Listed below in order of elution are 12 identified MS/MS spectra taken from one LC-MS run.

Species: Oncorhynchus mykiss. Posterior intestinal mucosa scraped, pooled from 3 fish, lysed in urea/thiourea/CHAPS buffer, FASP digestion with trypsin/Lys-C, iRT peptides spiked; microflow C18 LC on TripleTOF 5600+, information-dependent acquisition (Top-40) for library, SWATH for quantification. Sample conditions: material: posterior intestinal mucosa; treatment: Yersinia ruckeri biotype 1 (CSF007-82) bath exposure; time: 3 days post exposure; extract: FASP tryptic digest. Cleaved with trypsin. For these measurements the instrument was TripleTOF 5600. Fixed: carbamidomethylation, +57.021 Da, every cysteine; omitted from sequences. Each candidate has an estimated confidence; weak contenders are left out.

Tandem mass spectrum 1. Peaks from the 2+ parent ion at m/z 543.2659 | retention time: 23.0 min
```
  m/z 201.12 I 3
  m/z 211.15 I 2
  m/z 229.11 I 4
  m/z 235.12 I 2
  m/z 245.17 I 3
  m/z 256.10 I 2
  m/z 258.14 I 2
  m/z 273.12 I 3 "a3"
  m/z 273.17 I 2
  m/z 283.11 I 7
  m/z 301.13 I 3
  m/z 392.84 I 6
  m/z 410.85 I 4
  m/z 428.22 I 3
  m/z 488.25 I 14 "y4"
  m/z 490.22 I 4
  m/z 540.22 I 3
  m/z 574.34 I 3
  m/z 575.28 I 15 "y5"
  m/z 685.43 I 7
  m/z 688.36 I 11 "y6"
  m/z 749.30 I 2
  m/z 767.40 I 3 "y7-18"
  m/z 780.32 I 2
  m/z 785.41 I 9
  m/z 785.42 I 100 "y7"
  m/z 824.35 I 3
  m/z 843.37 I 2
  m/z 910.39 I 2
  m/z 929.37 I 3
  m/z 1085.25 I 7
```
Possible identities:
1) DGQPLSPSER (prob. 90%)
Precursor error: +2.2 ppm; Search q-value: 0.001; Neutral mass: 1084.517 Da; Residues whose order the peaks leave open: D1-Q3, P7-R10

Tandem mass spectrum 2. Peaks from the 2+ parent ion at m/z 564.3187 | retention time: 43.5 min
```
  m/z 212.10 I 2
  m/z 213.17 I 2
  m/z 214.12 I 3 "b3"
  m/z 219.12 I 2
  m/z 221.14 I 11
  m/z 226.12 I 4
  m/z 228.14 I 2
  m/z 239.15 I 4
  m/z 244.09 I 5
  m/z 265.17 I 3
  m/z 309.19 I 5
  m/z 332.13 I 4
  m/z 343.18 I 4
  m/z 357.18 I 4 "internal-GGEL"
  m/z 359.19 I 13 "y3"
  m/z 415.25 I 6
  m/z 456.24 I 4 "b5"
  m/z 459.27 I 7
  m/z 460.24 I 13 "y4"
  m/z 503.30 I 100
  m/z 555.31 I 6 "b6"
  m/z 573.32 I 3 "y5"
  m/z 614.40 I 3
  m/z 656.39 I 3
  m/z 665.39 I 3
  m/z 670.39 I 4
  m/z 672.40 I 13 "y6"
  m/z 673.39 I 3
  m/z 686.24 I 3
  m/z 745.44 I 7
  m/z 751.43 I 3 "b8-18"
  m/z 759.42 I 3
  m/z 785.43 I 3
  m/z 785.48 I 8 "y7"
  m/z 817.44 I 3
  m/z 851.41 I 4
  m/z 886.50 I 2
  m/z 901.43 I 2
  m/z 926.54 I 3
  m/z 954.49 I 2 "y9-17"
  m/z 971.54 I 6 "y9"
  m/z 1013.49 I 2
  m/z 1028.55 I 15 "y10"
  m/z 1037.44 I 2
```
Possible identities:
1) VGGELVLTPDK (prob. 99%)
Precursor error: -0.5 ppm; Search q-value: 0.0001; Neutral mass: 1126.623 Da; Residues whose order the peaks leave open: P9-K11

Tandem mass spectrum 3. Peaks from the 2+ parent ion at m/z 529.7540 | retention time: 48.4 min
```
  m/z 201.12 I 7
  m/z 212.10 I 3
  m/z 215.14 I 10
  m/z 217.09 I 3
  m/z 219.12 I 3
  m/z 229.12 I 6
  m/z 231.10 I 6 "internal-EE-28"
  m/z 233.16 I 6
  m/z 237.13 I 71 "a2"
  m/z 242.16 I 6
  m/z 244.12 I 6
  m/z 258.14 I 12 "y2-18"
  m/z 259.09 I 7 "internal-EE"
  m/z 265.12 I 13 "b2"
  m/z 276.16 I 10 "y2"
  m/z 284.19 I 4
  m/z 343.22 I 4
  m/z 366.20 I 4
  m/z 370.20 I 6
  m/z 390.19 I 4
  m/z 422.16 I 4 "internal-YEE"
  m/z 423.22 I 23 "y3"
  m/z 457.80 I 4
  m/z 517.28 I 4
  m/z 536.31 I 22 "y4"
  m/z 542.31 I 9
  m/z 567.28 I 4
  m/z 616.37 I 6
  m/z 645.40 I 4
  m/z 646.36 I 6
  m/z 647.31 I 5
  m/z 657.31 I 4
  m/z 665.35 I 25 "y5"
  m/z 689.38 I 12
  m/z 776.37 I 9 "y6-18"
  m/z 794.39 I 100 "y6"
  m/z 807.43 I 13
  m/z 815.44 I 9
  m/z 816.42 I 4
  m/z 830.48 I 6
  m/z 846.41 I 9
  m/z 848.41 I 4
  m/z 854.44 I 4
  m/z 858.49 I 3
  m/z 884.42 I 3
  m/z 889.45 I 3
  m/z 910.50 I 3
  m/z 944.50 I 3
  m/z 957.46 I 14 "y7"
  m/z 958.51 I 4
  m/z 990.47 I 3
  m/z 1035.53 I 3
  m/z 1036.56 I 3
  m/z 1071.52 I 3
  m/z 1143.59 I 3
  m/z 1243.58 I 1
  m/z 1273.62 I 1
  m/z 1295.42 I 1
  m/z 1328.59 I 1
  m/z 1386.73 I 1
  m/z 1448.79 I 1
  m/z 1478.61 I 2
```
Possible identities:
1) TYEELFEK (prob. 99%)
Precursor error: -3.2 ppm; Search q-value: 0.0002; Neutral mass: 1057.493 Da; Residues whose order the peaks leave open: E7-K8

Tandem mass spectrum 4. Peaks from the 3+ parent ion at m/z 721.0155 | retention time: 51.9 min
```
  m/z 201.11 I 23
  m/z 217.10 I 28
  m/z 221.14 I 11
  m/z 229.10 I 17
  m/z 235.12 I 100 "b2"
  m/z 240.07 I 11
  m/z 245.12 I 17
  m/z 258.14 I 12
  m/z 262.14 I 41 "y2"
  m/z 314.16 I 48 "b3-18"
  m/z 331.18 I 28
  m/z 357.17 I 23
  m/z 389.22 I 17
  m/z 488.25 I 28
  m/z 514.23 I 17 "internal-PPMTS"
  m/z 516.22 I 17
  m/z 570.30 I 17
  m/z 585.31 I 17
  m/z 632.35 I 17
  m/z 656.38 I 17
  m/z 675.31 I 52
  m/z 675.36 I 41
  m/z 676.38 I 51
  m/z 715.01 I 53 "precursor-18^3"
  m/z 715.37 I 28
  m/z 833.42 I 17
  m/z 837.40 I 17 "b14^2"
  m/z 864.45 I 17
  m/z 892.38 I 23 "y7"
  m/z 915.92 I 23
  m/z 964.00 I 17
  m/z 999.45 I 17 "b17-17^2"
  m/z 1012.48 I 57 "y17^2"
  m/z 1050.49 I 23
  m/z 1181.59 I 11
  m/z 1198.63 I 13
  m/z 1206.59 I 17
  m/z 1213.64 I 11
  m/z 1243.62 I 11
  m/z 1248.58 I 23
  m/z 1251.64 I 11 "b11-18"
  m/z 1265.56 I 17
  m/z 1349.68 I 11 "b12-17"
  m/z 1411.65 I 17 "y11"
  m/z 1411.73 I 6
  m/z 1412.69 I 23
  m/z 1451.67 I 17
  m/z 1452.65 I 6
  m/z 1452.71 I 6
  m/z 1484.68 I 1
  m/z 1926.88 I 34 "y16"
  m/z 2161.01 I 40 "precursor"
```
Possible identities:
1) HPPMTSVYSIRPFCPEDK (prob. 90%)
Precursor error: +5.3 ppm; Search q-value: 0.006; Neutral mass: 2160.025 Da; Residues whose order the peaks leave open: P3-V7, Y8-R11, P12-C14, P15-E16, D17-K18

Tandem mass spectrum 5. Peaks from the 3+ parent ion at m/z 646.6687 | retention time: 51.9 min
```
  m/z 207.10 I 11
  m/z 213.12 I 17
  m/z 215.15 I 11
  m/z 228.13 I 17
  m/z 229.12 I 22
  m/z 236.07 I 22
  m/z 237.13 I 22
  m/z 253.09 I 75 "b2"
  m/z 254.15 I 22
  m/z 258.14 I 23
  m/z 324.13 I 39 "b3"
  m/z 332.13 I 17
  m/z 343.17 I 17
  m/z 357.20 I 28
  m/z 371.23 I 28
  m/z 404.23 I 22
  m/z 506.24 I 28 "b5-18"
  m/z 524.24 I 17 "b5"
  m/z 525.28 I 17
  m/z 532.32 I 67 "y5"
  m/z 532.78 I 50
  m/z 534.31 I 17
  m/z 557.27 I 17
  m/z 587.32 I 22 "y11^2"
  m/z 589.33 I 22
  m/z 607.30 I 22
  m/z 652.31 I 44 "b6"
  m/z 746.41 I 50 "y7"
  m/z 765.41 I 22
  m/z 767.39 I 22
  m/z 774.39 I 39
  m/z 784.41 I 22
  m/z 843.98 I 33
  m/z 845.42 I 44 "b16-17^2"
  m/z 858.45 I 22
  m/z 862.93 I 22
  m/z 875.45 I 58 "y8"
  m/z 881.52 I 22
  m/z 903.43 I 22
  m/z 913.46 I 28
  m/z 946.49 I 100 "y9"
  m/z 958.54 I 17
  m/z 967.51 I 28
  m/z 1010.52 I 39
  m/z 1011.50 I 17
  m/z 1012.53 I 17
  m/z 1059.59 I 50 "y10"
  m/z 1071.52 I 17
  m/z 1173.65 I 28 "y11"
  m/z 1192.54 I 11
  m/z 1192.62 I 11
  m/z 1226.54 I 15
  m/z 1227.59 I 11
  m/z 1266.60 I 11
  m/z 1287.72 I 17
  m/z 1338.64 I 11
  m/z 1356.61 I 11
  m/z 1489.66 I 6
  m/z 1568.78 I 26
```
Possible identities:
1) DHASIQINIAEVDKATGR (prob. 99%)
Precursor error: -6.4 ppm; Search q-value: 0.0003; Source protein: Small ribosomal subunit protein eS21 (rs21, A0A8C7NLN5); Neutral mass: 1936.984 Da; Residues whose order the peaks leave open: D1-H2, S4-I5, V12-D13, K14-R18

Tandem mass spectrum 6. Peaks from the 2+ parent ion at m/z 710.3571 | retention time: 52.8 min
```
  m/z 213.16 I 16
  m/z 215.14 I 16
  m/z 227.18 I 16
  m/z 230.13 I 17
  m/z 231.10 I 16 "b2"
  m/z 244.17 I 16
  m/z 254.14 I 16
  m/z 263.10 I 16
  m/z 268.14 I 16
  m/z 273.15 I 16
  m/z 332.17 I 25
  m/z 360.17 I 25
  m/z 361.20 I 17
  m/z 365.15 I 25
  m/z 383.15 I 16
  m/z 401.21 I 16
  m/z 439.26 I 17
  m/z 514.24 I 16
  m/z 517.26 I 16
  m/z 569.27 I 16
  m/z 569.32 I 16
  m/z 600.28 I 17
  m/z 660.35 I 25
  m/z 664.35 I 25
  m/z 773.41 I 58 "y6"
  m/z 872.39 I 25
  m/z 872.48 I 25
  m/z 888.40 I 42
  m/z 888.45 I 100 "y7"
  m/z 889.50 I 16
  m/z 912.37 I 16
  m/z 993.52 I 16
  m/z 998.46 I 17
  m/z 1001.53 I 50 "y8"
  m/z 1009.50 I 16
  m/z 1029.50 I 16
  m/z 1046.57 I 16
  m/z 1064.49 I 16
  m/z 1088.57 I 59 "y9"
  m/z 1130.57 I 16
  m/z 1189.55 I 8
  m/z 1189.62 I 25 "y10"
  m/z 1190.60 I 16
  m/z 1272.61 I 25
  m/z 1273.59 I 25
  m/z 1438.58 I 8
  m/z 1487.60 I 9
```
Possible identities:
1) ETTSLDLNELER (prob. 90%)
Precursor error: +7.6 ppm; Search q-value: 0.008; Neutral mass: 1418.700 Da; Residues whose order the peaks leave open: E1-T2, L7-R12

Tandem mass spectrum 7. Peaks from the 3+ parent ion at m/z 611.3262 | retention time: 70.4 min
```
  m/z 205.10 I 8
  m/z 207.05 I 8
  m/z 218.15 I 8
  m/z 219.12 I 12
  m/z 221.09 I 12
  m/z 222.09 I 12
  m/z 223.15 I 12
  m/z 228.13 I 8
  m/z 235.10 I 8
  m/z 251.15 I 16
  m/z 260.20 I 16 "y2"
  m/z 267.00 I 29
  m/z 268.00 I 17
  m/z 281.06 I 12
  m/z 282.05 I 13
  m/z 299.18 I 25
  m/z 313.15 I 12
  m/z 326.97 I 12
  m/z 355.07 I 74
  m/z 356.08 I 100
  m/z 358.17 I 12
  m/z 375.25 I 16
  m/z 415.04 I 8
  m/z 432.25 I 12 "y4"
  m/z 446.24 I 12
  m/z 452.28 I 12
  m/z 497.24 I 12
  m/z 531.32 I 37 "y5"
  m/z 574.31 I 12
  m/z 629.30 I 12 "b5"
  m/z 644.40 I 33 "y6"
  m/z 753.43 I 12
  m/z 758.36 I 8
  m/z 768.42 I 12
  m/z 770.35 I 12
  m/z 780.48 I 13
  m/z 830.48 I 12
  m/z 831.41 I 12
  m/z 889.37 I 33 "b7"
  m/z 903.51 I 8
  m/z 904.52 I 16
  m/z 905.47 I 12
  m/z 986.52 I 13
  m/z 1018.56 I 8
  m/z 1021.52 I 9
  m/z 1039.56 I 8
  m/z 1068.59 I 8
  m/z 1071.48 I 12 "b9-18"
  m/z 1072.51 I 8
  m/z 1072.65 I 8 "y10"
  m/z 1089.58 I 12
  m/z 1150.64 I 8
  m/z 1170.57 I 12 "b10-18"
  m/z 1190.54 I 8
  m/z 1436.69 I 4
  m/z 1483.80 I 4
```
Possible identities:
1) IYHQSMELSVLVGDLK (prob. 90%)
Precursor error: +1.0 ppm; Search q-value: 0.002; Source protein: Usher syndrome 1C (A0A8C7VXH5); Neutral mass: 1830.957 Da; Residues whose order the peaks leave open: I1-S5, L8-V10, G13-D14, L15-K16

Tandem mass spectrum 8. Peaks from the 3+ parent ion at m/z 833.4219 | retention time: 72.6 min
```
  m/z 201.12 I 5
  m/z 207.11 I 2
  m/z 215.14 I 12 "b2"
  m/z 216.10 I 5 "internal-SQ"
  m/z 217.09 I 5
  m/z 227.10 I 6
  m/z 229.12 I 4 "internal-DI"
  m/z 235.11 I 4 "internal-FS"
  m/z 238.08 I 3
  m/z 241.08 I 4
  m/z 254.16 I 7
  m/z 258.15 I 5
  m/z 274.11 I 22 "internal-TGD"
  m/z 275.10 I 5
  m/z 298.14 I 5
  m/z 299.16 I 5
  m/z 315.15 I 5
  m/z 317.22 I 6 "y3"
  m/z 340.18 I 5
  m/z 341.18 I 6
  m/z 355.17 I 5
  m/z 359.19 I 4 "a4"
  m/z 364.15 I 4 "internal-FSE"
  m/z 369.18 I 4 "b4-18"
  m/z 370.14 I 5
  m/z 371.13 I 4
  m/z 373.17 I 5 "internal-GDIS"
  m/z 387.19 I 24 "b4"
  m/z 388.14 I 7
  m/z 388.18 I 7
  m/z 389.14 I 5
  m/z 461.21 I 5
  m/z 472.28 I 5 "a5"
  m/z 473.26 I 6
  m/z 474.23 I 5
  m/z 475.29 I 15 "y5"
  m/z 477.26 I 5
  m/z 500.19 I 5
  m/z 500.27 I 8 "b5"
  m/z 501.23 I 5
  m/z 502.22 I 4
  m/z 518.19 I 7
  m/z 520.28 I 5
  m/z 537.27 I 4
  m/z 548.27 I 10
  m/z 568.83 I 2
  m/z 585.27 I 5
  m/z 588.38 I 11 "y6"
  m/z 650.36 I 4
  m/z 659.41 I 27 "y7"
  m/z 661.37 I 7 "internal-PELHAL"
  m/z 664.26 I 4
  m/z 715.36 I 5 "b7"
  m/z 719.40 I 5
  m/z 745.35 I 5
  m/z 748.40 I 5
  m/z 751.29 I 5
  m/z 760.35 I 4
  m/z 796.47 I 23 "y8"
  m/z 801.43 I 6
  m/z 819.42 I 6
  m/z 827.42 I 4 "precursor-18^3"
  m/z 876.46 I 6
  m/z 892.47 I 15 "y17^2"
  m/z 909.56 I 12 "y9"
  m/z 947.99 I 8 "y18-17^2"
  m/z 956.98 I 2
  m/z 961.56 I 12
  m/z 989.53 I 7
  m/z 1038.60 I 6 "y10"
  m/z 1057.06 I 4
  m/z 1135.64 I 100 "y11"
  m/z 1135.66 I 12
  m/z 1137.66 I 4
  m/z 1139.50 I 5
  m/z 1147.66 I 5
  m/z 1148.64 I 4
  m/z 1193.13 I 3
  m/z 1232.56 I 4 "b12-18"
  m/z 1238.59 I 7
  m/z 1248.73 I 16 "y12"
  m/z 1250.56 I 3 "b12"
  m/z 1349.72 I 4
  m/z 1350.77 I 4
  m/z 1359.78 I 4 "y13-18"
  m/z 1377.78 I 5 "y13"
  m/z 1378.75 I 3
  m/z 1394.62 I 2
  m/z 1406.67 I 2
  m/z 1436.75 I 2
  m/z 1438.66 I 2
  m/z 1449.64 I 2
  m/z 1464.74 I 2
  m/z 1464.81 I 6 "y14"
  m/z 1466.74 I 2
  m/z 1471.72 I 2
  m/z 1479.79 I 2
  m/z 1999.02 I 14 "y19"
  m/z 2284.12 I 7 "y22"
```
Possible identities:
1) ITGDISQGDFSELPELHALSAGLK (prob. 90%)
Precursor error: -10.5 ppm; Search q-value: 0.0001; Neutral mass: 2497.244 Da; Residues whose order the peaks leave open: I1-T2, G3-D4, S6-Q7, G8-F10, S20-A21, G22-K24

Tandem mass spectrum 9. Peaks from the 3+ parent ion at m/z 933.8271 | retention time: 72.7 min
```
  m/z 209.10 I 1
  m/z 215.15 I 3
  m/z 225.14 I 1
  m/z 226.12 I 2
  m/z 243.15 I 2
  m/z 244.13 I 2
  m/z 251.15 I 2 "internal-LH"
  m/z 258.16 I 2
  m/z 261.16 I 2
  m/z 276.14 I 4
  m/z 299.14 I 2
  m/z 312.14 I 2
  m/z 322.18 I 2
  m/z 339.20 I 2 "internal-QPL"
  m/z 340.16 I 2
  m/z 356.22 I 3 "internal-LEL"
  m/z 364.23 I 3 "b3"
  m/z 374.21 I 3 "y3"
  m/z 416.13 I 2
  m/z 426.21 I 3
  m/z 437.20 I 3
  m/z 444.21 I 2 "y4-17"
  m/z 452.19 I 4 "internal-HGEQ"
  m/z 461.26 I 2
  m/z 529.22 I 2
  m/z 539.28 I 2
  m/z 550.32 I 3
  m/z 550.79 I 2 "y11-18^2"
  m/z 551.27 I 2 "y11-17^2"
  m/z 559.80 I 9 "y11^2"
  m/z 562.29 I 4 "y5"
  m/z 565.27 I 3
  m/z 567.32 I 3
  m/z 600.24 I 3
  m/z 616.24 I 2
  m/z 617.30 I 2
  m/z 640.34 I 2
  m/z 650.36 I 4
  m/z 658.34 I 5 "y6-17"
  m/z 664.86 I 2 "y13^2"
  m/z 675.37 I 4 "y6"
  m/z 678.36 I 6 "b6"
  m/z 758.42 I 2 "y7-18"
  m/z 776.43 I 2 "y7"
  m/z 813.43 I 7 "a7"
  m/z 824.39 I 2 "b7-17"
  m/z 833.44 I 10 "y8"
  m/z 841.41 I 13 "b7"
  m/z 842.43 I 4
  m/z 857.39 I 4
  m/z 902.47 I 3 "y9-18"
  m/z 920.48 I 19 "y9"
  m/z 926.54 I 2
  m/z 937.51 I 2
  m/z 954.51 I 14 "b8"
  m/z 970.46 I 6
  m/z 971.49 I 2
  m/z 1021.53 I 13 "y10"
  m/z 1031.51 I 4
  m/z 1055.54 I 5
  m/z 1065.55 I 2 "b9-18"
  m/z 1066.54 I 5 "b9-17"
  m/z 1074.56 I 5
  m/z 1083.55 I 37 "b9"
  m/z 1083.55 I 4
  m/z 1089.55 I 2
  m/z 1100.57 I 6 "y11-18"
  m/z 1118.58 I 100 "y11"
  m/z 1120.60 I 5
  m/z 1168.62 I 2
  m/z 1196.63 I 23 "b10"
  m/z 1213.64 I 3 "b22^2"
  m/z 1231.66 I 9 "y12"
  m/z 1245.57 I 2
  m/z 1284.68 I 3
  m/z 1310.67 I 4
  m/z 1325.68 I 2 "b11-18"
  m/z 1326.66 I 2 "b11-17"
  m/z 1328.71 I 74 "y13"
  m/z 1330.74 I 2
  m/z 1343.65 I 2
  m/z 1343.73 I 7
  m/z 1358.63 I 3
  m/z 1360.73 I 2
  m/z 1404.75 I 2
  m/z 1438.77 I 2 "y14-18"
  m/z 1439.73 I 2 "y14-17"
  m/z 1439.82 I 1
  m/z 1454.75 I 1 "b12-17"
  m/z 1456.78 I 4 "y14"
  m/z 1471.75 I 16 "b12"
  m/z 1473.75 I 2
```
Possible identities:
1) LLHGEQYLELFQPLPTSGTLTSQAR (prob. 99%)
Precursor error: -0.3 ppm; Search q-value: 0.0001; Source protein: Peroxisomal multifunctional enzyme type 2 (hsd17b4, A0A060YW69); Neutral mass: 2798.459 Da; Residues whose order the peaks leave open: L1-H3, G4-Q6, T21-S22, Q23-R25

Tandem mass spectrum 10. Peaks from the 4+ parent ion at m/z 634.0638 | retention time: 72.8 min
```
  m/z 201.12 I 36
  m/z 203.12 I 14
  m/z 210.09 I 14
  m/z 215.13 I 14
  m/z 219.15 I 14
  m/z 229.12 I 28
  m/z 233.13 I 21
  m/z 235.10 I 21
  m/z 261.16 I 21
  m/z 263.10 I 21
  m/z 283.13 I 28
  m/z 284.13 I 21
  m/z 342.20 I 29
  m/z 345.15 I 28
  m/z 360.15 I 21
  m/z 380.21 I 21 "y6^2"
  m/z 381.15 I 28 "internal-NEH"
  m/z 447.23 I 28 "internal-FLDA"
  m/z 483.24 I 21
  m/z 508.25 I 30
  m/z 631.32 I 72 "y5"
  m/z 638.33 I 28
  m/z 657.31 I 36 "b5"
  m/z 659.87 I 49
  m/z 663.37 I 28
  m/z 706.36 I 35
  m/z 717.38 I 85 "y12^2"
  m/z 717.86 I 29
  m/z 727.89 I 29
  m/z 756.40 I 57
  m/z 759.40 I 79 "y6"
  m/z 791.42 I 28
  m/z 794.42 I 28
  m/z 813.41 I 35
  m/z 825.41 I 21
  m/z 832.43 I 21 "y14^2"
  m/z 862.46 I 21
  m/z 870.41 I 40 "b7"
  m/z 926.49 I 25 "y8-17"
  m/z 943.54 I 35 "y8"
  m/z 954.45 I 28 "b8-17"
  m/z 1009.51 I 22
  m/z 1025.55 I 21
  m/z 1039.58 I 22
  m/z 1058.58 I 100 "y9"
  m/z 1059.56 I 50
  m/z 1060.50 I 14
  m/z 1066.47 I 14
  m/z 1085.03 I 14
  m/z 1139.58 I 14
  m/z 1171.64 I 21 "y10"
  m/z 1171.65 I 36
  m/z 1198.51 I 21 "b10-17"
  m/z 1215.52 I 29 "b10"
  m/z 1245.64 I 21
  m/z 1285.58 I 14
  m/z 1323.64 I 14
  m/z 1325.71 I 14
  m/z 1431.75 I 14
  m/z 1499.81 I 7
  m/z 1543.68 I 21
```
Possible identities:
1) LNEHYVNTEDFLDAIKNNLDR (prob. 90%)
Precursor error: +0.6 ppm; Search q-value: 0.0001; Neutral mass: 2532.226 Da; Residues whose order the peaks leave open: L1-Y5, V6-N7, T8-E9, A14-I15, N17-R21

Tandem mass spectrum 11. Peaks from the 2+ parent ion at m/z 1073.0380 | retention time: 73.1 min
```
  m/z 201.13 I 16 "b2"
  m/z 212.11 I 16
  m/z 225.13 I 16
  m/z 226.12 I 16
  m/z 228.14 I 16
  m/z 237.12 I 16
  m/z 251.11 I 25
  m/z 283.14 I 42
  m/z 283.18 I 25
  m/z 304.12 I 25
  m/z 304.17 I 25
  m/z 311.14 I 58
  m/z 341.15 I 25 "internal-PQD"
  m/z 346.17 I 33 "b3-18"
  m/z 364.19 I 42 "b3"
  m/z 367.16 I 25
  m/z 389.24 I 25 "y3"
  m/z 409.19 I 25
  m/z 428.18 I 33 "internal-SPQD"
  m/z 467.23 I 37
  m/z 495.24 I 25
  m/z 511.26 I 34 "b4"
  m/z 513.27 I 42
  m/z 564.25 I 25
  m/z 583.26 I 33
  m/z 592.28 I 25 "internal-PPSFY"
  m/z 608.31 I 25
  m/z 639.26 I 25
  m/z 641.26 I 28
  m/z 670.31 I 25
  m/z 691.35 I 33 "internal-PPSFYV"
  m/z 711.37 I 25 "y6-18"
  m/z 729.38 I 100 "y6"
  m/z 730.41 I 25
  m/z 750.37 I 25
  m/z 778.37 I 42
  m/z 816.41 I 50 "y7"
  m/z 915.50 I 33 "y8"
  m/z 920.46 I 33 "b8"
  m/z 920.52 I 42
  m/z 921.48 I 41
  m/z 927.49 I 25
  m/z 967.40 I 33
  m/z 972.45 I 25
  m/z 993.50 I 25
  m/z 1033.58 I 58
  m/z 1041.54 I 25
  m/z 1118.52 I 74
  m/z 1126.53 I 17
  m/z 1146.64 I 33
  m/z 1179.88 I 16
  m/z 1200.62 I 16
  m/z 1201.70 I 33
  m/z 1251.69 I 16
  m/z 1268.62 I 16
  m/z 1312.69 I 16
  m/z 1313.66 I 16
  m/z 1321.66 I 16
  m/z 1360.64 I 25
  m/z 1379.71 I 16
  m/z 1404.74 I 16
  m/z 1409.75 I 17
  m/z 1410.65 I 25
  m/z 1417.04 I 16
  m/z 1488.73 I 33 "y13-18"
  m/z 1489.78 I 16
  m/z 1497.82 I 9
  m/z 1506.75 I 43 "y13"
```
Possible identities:
1) SIYFQPPSFYVSPQDLEK (prob. 90%)
Precursor error: +6.9 ppm; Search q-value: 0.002; Neutral mass: 2144.061 Da; Residues whose order the peaks leave open: S1-I2, P6-S8, F9-Y10, P13-D15, L16-K18

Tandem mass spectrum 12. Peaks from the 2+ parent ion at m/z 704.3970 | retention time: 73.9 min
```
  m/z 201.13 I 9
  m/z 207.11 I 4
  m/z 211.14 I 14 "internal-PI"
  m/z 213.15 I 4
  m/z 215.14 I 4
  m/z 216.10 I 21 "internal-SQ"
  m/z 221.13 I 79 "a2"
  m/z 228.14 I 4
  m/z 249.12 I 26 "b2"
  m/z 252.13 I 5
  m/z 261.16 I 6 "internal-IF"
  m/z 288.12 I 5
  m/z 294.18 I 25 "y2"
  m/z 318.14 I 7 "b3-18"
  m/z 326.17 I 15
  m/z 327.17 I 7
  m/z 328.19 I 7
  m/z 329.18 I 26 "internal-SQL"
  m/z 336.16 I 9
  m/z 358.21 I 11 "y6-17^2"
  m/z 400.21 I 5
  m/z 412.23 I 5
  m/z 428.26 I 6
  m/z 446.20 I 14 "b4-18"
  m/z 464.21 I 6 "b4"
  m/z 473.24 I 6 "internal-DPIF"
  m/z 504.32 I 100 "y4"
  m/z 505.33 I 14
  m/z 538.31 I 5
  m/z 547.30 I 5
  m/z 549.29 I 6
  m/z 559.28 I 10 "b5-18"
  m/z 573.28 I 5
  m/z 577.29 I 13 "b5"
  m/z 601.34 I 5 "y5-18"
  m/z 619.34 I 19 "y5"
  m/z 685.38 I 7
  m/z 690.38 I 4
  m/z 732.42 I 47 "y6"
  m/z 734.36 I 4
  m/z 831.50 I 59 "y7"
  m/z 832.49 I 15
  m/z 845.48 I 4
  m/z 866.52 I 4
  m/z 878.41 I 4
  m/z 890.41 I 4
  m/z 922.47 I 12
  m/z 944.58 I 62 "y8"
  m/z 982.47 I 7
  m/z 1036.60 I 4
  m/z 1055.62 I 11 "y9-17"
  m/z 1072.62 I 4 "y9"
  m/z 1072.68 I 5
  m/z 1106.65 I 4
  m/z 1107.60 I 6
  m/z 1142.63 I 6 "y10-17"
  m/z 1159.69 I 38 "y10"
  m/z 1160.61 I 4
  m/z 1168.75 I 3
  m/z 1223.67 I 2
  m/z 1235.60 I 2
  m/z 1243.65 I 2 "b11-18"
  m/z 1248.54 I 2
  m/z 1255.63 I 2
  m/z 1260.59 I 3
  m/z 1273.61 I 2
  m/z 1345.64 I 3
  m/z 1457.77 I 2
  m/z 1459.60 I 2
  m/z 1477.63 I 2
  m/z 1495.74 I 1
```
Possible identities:
1) TFSQLVLDPIFK (prob. 99%)
Precursor error: -1.1 ppm; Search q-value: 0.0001; Neutral mass: 1406.779 Da; Residues whose order the peaks leave open: T1-F2, P9-I10, F11-K12